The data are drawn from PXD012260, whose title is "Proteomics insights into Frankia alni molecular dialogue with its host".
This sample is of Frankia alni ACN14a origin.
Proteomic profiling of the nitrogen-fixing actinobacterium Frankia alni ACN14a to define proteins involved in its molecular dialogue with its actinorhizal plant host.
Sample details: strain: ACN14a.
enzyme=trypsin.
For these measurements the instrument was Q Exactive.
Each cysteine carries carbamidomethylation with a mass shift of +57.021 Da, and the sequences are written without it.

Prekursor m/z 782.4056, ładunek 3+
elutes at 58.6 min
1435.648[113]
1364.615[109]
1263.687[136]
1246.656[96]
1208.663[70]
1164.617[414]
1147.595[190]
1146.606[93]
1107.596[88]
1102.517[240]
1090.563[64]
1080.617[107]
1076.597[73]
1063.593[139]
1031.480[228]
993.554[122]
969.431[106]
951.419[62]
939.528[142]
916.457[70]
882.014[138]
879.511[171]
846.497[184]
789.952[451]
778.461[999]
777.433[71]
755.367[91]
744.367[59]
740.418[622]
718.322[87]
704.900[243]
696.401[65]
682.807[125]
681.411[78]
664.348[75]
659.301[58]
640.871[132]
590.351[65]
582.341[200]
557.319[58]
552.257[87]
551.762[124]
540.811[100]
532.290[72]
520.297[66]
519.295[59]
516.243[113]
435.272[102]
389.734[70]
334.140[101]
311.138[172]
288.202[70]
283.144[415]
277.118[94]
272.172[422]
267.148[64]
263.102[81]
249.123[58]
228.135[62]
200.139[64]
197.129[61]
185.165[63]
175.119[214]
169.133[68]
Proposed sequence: FYTSAGNLDIVGNNTPVFFIR
Match confidence: high
Could also be: n/a
Modifications: none
Formula: C109H161N27O31
Theoretical neutral mass: 2344.1852 Da
Explained intensity: 44%
Protein match: Catalase (katA, Q0RKZ4)
Protein positions: 123-143
Organism: Frankia alni
Peak annotations:
1435.648[113] <unknown>
1364.615[109] <unknown>
1263.687[136] <y11>
1246.656[96] <y11-17>
1208.663[70] <unknown>
1164.617[414] <y10>
1147.595[190] <y10-17>
1146.606[93] <y10-18>
1107.596[88] <y9>
1102.517[240] <unknown>
1090.563[64] <y9-17>
1080.617[107] <unknown>
1076.597[73] <unknown>
1063.593[139] <unknown>
1031.480[228] <unknown>
993.554[122] <y8>
969.431[106] <b9>
951.419[62] <b9-18>
939.528[142] <unknown>
916.457[70] <unknown>
882.014[138] <unknown>
879.511[171] <y7>
846.497[184] <unknown>
789.952[451] <unknown>
778.461[999] <y6>
777.433[71] <unknown>
755.367[91] <unknown>
744.367[59] <unknown>
740.418[622] <unknown>
718.322[87] <unknown>
704.900[243] <unknown>
696.401[65] <unknown>
682.807[125] <unknown>
681.411[78] <y5>
664.348[75] <unknown>
659.301[58] <unknown>
640.871[132] <unknown>
590.351[65] <unknown>
582.341[200] <y4>
557.319[58] <unknown>
552.257[87] <unknown>
551.762[124] <unknown>
540.811[100] <unknown>
532.290[72] <unknown>
520.297[66] <unknown>
519.295[59] <unknown>
516.243[113] <unknown>
435.272[102] <y3>
389.734[70] <y6^2>
334.140[101] <unknown>
311.138[172] <b2>
288.202[70] <y2>
283.144[415] <a2>
277.118[94] <unknown>
272.172[422] <unknown>
267.148[64] <unknown>
263.102[81] <unknown>
249.123[58] <unknown>
228.135[62] <internal-NL>
200.139[64] <internal-NL-28>
197.129[61] <internal-PV>
185.165[63] <unknown>
175.119[214] <y1>
169.133[68] <internal-PV-28>